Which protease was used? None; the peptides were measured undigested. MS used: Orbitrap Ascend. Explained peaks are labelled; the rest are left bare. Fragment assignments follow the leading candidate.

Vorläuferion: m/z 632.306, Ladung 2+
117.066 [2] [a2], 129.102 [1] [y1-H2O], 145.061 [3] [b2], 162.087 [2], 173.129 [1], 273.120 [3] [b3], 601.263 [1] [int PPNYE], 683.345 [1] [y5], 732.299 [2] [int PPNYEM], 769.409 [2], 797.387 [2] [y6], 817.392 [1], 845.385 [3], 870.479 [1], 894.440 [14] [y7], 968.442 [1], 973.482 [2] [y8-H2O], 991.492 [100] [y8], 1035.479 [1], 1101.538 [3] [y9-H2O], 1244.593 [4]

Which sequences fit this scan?
SGQPPNYEMLK
Certainty: almost certain, 99%

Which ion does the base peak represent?
m/z 991.492 is due to y8, that is, the last 8 residues (PPNYEMLK), charge 1+.

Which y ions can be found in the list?
y5, y6, y7 and y8.